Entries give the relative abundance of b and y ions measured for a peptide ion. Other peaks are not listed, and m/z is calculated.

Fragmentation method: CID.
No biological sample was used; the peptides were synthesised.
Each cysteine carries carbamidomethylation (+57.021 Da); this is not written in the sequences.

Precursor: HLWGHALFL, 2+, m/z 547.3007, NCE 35
peak_mz=251.1503 int=11.0 ann=b2
peak_mz=279.1703 int=18.0 ann=y2
peak_mz=316.1586 int=6.0 ann=b5(2+)
peak_mz=351.6772 int=25.0 ann=b6(2+)
peak_mz=392.2544 int=2.0 ann=y3
peak_mz=408.2192 int=52.0 ann=b7(2+)
peak_mz=437.2296 int=2.0 ann=b3
peak_mz=463.2915 int=2.0 ann=y4
peak_mz=481.7534 int=100.0 ann=b8(2+)
peak_mz=631.3099 int=5.0 ann=b5
peak_mz=657.3719 int=3.0 ann=y6
peak_mz=702.3470 int=9.0 ann=b6
peak_mz=815.4311 int=29.0 ann=b7
peak_mz=843.4512 int=14.0 ann=y7
peak_mz=956.5353 int=3.0 ann=y8
peak_mz=962.4995 int=3.0 ann=b8

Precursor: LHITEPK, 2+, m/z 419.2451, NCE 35
peak_mz=147.1128 int=2.0 ann=y1
peak_mz=244.1656 int=57.0 ann=y2
peak_mz=251.1503 int=67.0 ann=b2
peak_mz=362.7030 int=60.0 ann=y6(2+)
peak_mz=364.2343 int=21.0 ann=b3
peak_mz=373.2082 int=1.0 ann=y3
peak_mz=465.2820 int=2.0 ann=b4
peak_mz=474.2558 int=21.0 ann=y4
peak_mz=587.3399 int=100.0 ann=y5
peak_mz=594.3246 int=48.0 ann=b5
peak_mz=691.3774 int=1.0 ann=b6
peak_mz=724.3988 int=2.0 ann=y6

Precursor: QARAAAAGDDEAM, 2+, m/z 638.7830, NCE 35
peak_mz=221.0954 int=9.1 ann=y2
peak_mz=350.1380 int=3.0 ann=y3
peak_mz=356.2041 int=3.0 ann=b3
peak_mz=427.2412 int=7.6 ann=b4
peak_mz=464.2176 int=10.6 ann=b10(2+)
peak_mz=465.1650 int=16.7 ann=y4
peak_mz=498.2783 int=18.2 ann=b5
peak_mz=528.7389 int=60.6 ann=b11(2+)
peak_mz=539.2351 int=12.1 ann=y11(2+)
peak_mz=564.2574 int=100.0 ann=b12(2+)
peak_mz=569.3154 int=34.8 ann=b6
peak_mz=574.7537 int=6.1 ann=y12(2+)
peak_mz=580.1919 int=36.4 ann=y5
peak_mz=697.3740 int=6.1 ann=b8
peak_mz=708.2505 int=16.7 ann=y7
peak_mz=779.2876 int=7.6 ann=y8
peak_mz=812.4009 int=13.6 ann=b9
peak_mz=850.3247 int=7.6 ann=y9
peak_mz=927.4279 int=10.6 ann=b10
peak_mz=1056.4705 int=19.7 ann=b11
peak_mz=1077.4629 int=4.5 ann=y11
peak_mz=1127.5076 int=4.5 ann=b12

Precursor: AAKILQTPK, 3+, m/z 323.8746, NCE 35
peak_mz=143.0815 int=17.1 ann=b2
peak_mz=147.1128 int=7.3 ann=y1
peak_mz=237.1396 int=2.4 ann=y4(2+)
peak_mz=244.1656 int=7.3 ann=y2
peak_mz=249.1759 int=9.8 ann=b5(2+)
peak_mz=293.6816 int=7.3 ann=y5(2+)
peak_mz=313.2052 int=29.3 ann=b6(2+)
peak_mz=345.2133 int=31.7 ann=y3
peak_mz=363.7291 int=4.9 ann=b7(2+)
peak_mz=384.2605 int=7.3 ann=b4
peak_mz=412.2554 int=7.3 ann=b8(2+)
peak_mz=414.2711 int=100.0 ann=y7(2+)
peak_mz=449.7896 int=56.1 ann=y8(2+)
peak_mz=473.2718 int=14.6 ann=y4
peak_mz=497.3446 int=4.9 ann=b5

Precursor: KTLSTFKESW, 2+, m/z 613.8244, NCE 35
peak_mz=205.0972 int=40.0 ann=y1
peak_mz=230.1499 int=13.3 ann=b2
peak_mz=266.1605 int=6.7 ann=b5(2+)
peak_mz=292.1292 int=40.0 ann=y2
peak_mz=343.2340 int=13.3 ann=b3
peak_mz=421.1718 int=6.7 ann=y3
peak_mz=430.2660 int=13.3 ann=b4
peak_mz=468.2635 int=23.3 ann=b8(2+)
peak_mz=499.2531 int=13.3 ann=y8(2+)
peak_mz=511.7795 int=86.7 ann=b9(2+)
peak_mz=531.3137 int=23.3 ann=b5
peak_mz=549.2667 int=40.0 ann=y4
peak_mz=678.3821 int=26.7 ann=b6
peak_mz=696.3351 int=40.0 ann=y5
peak_mz=797.3828 int=40.0 ann=y6
peak_mz=806.4771 int=46.7 ann=b7
peak_mz=884.4149 int=73.3 ann=y7
peak_mz=935.5197 int=43.3 ann=b8
peak_mz=997.4989 int=73.3 ann=y8
peak_mz=1022.5517 int=40.0 ann=b9
peak_mz=1098.5466 int=100.0 ann=y9

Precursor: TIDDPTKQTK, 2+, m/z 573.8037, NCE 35
peak_mz=215.1390 int=25.3 ann=b2
peak_mz=248.1605 int=5.3 ann=y2
peak_mz=330.1660 int=13.3 ann=b3
peak_mz=351.7109 int=24.0 ann=y6(2+)
peak_mz=376.2191 int=6.7 ann=y3
peak_mz=409.2243 int=17.3 ann=y7(2+)
peak_mz=445.1929 int=30.7 ann=b4
peak_mz=450.2271 int=2.7 ann=b8(2+)
peak_mz=466.7378 int=65.3 ann=y8(2+)
peak_mz=500.7509 int=14.7 ann=b9(2+)
peak_mz=504.3140 int=4.0 ann=y4
peak_mz=523.2798 int=8.0 ann=y9(2+)
peak_mz=542.2457 int=22.7 ann=b5
peak_mz=605.3617 int=5.3 ann=y5
peak_mz=643.2933 int=1.3 ann=b6
peak_mz=702.4145 int=100.0 ann=y6
peak_mz=771.3883 int=5.3 ann=b7
peak_mz=817.4414 int=30.7 ann=y7
peak_mz=899.4469 int=9.3 ann=b8
peak_mz=932.4683 int=89.4 ann=y8
peak_mz=1000.4946 int=18.7 ann=b9

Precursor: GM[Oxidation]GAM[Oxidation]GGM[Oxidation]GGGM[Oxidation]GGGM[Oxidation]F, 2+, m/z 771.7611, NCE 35
peak_mz=262.0856 int=4.2 ann=b3
peak_mz=313.1216 int=10.4 ann=y2
peak_mz=333.1227 int=10.4 ann=b4
peak_mz=370.1431 int=10.4 ann=y3
peak_mz=427.1646 int=8.3 ann=y4
peak_mz=480.1581 int=39.6 ann=b5
peak_mz=484.1860 int=27.1 ann=y5
peak_mz=537.1796 int=4.2 ann=b6
peak_mz=594.2010 int=18.8 ann=b7
peak_mz=631.2214 int=16.7 ann=y6
peak_mz=688.2429 int=54.2 ann=y7
peak_mz=741.2365 int=100.0 ann=b8
peak_mz=745.2643 int=60.4 ann=y8
peak_mz=798.2579 int=12.5 ann=b9
peak_mz=802.2858 int=91.7 ann=y9
peak_mz=855.2794 int=18.8 ann=b10
peak_mz=912.3008 int=16.7 ann=b11
peak_mz=949.3212 int=6.2 ann=y10
peak_mz=1006.3427 int=10.4 ann=y11
peak_mz=1059.3362 int=62.5 ann=b12
peak_mz=1063.3641 int=64.6 ann=y12
peak_mz=1116.3577 int=20.8 ann=b13
peak_mz=1173.3792 int=20.8 ann=b14
peak_mz=1210.3995 int=20.8 ann=y13
peak_mz=1230.4006 int=16.7 ann=b15
peak_mz=1281.4366 int=2.1 ann=y14
peak_mz=1338.4581 int=2.1 ann=y15

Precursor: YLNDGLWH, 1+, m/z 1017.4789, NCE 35
peak_mz=342.1561 int=51.8 ann=y2
peak_mz=391.1976 int=3.5 ann=b3
peak_mz=455.2401 int=9.4 ann=y3
peak_mz=506.2245 int=14.1 ann=b4
peak_mz=512.2616 int=100.0 ann=y4
peak_mz=563.2460 int=7.1 ann=b5
peak_mz=627.2885 int=23.5 ann=y5
peak_mz=676.3301 int=18.8 ann=b6
peak_mz=741.3315 int=54.1 ann=y6
peak_mz=854.4155 int=9.4 ann=y7
peak_mz=862.4094 int=74.1 ann=b7

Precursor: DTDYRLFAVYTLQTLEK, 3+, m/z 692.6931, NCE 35
peak_mz=217.0819 int=2.0 ann=b2
peak_mz=245.6472 int=1.0 ann=y4(2+)
peak_mz=276.1554 int=17.0 ann=y2
peak_mz=332.1089 int=3.0 ann=b3
peak_mz=389.2395 int=14.0 ann=y3
peak_mz=416.7424 int=8.0 ann=y7(2+)
peak_mz=456.2165 int=6.0 ann=b7(2+)
peak_mz=490.2871 int=66.0 ann=y4
peak_mz=491.7351 int=39.0 ann=b8(2+)
peak_mz=495.1722 int=2.0 ann=b4
peak_mz=498.2740 int=63.0 ann=y8(2+)
peak_mz=541.2693 int=69.0 ann=b9(2+)
peak_mz=547.8082 int=21.0 ann=y9(2+)
peak_mz=583.3268 int=13.0 ann=y10(2+)
peak_mz=618.3457 int=78.0 ann=y5
peak_mz=622.8010 int=50.0 ann=b10(2+)
peak_mz=651.2733 int=8.0 ann=b5
peak_mz=656.8610 int=9.0 ann=y11(2+)
peak_mz=673.3248 int=100.0 ann=b11(2+)
peak_mz=713.4030 int=10.0 ann=y12(2+)
peak_mz=729.8668 int=20.0 ann=b12(2+)
peak_mz=731.4298 int=66.0 ann=y6
peak_mz=764.3574 int=5.0 ann=b6
peak_mz=791.4536 int=7.0 ann=y13(2+)
peak_mz=793.8961 int=45.0 ann=b13(2+)
peak_mz=832.4775 int=82.0 ann=y7
peak_mz=844.4199 int=31.0 ann=b14(2+)
peak_mz=900.9620 int=53.0 ann=b15(2+)
peak_mz=911.4258 int=15.0 ann=b7
peak_mz=930.4987 int=17.0 ann=y15(2+)
peak_mz=965.4833 int=74.0 ann=b16(2+)
peak_mz=981.0226 int=2.0 ann=y16(2+)
peak_mz=982.4629 int=52.0 ann=b8
peak_mz=995.5408 int=64.0 ann=y8
peak_mz=1081.5312 int=74.0 ann=b9
peak_mz=1094.6093 int=5.0 ann=y9
peak_mz=1165.6464 int=4.0 ann=y10
peak_mz=1244.5946 int=13.0 ann=b10
peak_mz=1345.6423 int=2.0 ann=b11

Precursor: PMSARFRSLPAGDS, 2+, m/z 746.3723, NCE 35
peak_mz=446.1881 int=4.0 ann=y5
peak_mz=467.2398 int=1.0 ann=b8(2+)
peak_mz=523.7819 int=1.0 ann=b9(2+)
peak_mz=543.2708 int=1.0 ann=b5
peak_mz=559.2722 int=1.0 ann=y6
peak_mz=636.3375 int=2.0 ann=b12(2+)
peak_mz=646.3043 int=3.0 ann=y7
peak_mz=690.3392 int=7.0 ann=b6
peak_mz=693.8510 int=100.0 ann=b13(2+)
peak_mz=697.8459 int=2.0 ann=y13(2+)
peak_mz=846.4403 int=2.0 ann=b7
peak_mz=949.4738 int=2.0 ann=y9